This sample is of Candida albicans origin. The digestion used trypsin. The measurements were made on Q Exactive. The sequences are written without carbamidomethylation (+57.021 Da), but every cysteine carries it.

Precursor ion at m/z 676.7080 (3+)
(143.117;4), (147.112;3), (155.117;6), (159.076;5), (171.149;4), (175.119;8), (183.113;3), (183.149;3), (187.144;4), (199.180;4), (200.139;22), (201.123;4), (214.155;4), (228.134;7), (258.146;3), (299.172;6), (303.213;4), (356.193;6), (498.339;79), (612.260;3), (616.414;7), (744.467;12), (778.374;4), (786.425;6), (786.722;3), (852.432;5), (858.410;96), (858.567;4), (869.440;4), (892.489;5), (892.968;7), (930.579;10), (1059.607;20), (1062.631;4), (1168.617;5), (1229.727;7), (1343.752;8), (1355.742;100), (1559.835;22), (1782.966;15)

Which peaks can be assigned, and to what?
y1	147.112
internal LS-H2O	183.113
a2	200.139
internal LS	201.123
b2	228.134
y2	303.213
b3	356.193
y4-NH3	498.339
y5	616.414
y6	744.467
y16-NH3(2+)	892.489
y8	930.579
y9	1059.607
y11	1229.727
y12	1343.752
y14	1559.835
y16-H2O	1782.966

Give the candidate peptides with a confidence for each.
NIQLSENGLESVQTIVRK 99%

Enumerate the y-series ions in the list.
y1, y2, y5, y6, y8, y9, y11, y12 and y14.